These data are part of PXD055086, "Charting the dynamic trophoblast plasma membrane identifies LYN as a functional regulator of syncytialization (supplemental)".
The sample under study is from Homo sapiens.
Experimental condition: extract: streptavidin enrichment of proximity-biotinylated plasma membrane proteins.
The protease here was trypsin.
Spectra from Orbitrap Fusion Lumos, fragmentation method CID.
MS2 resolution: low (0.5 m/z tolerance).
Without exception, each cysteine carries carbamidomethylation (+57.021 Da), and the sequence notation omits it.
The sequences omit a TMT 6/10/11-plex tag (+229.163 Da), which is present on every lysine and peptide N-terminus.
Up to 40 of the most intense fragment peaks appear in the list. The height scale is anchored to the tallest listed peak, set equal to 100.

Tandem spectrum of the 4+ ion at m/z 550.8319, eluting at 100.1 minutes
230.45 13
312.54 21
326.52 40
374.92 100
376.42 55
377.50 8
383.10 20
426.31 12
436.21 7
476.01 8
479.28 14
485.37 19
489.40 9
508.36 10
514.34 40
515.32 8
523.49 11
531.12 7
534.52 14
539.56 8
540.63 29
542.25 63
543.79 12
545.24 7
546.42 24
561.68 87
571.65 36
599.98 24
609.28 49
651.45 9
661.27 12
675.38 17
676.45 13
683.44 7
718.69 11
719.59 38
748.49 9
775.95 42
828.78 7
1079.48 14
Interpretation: GNIHLKPSFSDGLK
Chance of being right: 99%
Modified residues: only the fixed ones | Elemental formula: C92[13C]12H169N22[15N]3O26 | Calculated monoisotopic mass: 2199.2984 Da | Intensity explained: 67% | Bond coverage: 9 of 13 | Protein match: Integrin beta-4 (ITGB4, P16144) | Measured neutral mass: 2199.298 Da
Peak annotations:
| m/z | ion |
|---|---|
| 376.42 | y1 |
| 489.40 | y2 |
| 546.42 | y3 |
| 661.27 | y4 |
| 748.49 | y5 |
| 374.92 | y5++ |
| 1079.48 | y8 |
| 540.63 | y8++ |
| 775.95 | y10++ |
| 514.34 | b3 |
| 651.45 | b4 |
| 326.52 | b4++ |
| 561.68 | b6++ |
| 436.21 | b8+++ |
| 485.37 | b9+++ |
| 571.65 | b12+++ |
| 609.28 | b13+++ |
| 531.12 | y8-H2O++ |
| 383.10 | b5++ or b2-H2O |
| 377.50 | y1 isotope |
| 515.32 | b3 isotope |